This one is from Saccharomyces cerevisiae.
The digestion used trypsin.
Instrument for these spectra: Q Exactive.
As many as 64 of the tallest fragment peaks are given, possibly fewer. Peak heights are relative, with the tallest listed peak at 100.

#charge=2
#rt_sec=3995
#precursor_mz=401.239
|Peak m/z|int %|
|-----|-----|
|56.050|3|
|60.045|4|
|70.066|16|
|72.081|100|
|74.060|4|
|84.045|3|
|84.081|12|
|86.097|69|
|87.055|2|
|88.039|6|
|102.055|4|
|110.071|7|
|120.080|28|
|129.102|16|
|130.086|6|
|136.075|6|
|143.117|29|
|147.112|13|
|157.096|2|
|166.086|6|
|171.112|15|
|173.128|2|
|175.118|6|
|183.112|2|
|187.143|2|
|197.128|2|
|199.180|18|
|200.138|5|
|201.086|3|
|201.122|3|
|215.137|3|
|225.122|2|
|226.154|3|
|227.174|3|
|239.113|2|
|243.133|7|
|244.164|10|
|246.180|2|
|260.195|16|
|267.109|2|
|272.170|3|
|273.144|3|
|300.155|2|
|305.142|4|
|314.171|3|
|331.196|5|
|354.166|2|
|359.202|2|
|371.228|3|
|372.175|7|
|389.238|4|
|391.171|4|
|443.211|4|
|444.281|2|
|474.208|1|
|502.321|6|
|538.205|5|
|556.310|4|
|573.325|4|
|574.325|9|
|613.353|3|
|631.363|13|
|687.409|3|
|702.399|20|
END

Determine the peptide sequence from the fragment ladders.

The neutral mass is 800.463 Da for the 2+ precursor at m/z 401.239.

y series read C-terminus first; origin at water plus a proton (19.018):
y1 147.112: +128.094 = K
y2 260.195: +113.083 = L/I
y3 389.238: +129.043 = E
y4 502.321: +113.083 = L/I
y5 631.363: +129.042 = E
y6 702.399: +71.036 = A
Remaining mass between the last y ion and MH+: 99.07 = V

Series: b; read from: N-terminus; start: a proton (1.007):
b2 171.112: +170.105 = a gap that may be A + V, or G + L/I (this step gives no order)
b3 300.155: +129.043 = E

Matched to VAELELK, 800.464 Da calc. The mass differences alone cannot distinguish L from I.

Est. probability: 0.99
What each peak is:
72.08 → V immonium
84.05 → E-H2O immonium
84.08 → K-NH3 immonium
86.10 → L/I immonium
102.06 → E immonium
129.10 → y1-H2O
130.09 → y1-NH3
143.12 → a2
147.11 → y1
171.11 → b2
201.09 → int AE
215.14 → int EL-CO
225.12 → int EL-H2O
243.13 → int EL
260.20 → y2
300.16 → b3
314.17 → int AEL
354.17 → int ELE-H2O
371.23 → y3-H2O
372.18 → int ELE
389.24 → y3
443.21 → int AELE
502.32 → y4
613.35 → y5-H2O
631.36 → y5
702.40 → y6